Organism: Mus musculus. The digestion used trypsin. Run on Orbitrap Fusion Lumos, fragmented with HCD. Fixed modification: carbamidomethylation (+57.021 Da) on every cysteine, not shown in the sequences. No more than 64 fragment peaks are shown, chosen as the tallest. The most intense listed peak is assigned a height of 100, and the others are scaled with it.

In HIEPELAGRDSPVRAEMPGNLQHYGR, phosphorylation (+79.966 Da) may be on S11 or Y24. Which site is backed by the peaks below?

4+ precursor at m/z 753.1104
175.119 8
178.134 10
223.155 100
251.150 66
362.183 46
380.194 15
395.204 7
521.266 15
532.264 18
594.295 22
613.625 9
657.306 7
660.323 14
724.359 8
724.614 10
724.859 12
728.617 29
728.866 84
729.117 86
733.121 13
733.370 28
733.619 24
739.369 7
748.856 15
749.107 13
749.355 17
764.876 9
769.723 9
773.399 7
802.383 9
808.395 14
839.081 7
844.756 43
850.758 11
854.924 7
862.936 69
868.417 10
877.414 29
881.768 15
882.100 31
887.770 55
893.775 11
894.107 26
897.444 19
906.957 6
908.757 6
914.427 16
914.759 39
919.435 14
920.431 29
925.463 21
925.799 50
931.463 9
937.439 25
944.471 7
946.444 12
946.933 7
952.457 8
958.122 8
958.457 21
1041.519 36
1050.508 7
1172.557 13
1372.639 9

Ion(s) y4 at 532.264, y15++ at 862.936 and y9 at 1041.519: match for S11, no match for Y24. The modification is on S11: HIEPELAGRDS(+79.97)PVRAEMPGNLQHYGR.

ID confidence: confident
Assigned peaks:
m/z 175.12: y1
m/z 223.16: a2
m/z 251.15: b2
m/z 362.18: b3-H2O
m/z 380.19: b3
m/z 395.20: y3
m/z 521.27: y9++
m/z 532.26: y4
m/z 594.30: b11-H3PO4++
m/z 660.32: y5
m/z 728.62: parent-H3PO4++++
m/z 728.87: parent-H3PO4++++ 13C
m/z 729.12: parent-H3PO4++++ 13C2
m/z 748.86: parent-NH3++++
m/z 749.11: parent-NH3++++ 13C
m/z 749.36: parent-NH3++++ 13C2
m/z 764.88: y13++
m/z 773.40: y6
m/z 862.94: y15++
m/z 877.41: y23+++
m/z 897.44: y16-H3PO4++
m/z 919.44: b16++
m/z 920.43: y24+++
m/z 937.44: y16-H2O++
m/z 944.47: y8
m/z 946.44: y16++
m/z 958.12: y25+++
m/z 958.46: y25+++ 13C
m/z 1041.52: y9
m/z 1172.56: y10
m/z 1372.64: y12